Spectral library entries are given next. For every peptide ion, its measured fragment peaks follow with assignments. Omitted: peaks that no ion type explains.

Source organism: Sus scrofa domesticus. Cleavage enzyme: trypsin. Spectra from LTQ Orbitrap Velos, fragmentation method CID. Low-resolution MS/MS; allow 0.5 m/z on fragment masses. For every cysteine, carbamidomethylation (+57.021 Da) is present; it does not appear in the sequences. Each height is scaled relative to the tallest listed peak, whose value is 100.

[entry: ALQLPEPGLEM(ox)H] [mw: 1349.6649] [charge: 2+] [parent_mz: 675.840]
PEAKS
mz: 313.21, height: 32, ann: b3
mz: 398.25, height: 9, ann: a4
mz: 408.43, height: 4, ann: b4-H2O
mz: 426.26, height: 29, ann: b4
mz: 427.35, height: 6, ann: b4 iso1
mz: 463.30, height: 3, ann: y8 2+
mz: 523.30, height: 3, ann: b5
mz: 699.40, height: 21, ann: y6
mz: 700.27, height: 7, ann: y6 iso1
mz: 907.42, height: 2, ann: y8-H2O
mz: 925.44, height: 100, ann: y8
mz: 926.45, height: 45, ann: y8 iso1
mz: 1038.69, height: 11, ann: y9
mz: 1177.71, height: 2, ann: b11-H2O
Posterior probability: 0.99

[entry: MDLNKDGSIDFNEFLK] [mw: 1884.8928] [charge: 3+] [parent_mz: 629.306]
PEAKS
mz: 229.12, height: 14, ann: b2-H2O
mz: 360.30, height: 14, ann: b3
mz: 407.30, height: 17, ann: y3
mz: 431.32, height: 14, ann: b8 2+
mz: 513.35, height: 22, ann: y8 2+
mz: 585.49, height: 24, ann: y10 2+
mz: 650.55, height: 50, ann: y5
mz: 764.09, height: 71, ann: y13 2+
mz: 774.23, height: 13, ann: b7
mz: 797.46, height: 70, ann: y6
mz: 798.60, height: 20, ann: y6 iso1
mz: 820.87, height: 90, ann: y14 2+
mz: 861.46, height: 23, ann: b8
mz: 878.19, height: 91, ann: y15 2+
mz: 912.52, height: 100, ann: y7
mz: 913.61, height: 29, ann: y7 iso1
Posterior probability: 0.99

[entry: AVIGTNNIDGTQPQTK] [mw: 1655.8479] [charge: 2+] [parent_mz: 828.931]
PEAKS
mz: 358.41, height: 7, ann: y3-H2O
mz: 455.31, height: 27, ann: y4-H2O
mz: 473.26, height: 100, ann: y4
mz: 583.39, height: 8, ann: y5-H2O
mz: 584.38, height: 18, ann: y5-NH3
mz: 601.61, height: 7, ann: y5
mz: 678.46, height: 25, ann: y13-H2O 2+
mz: 702.48, height: 13, ann: y6
mz: 703.66, height: 6, ann: y6 iso1
mz: 743.89, height: 43, ann: y14 2+
mz: 759.49, height: 28, ann: y7
mz: 783.54, height: 8, ann: b8
mz: 793.56, height: 15, ann: y15 2+
mz: 874.56, height: 92, ann: y8
mz: 875.51, height: 8, ann: y8 iso1
mz: 987.66, height: 20, ann: y9
mz: 1056.71, height: 7, ann: b11
mz: 1101.66, height: 24, ann: y10
mz: 1166.75, height: 23, ann: b12-H2O
mz: 1184.67, height: 56, ann: b12
mz: 1185.67, height: 8, ann: b12 iso1
mz: 1316.76, height: 13, ann: y12
Posterior probability: 0.99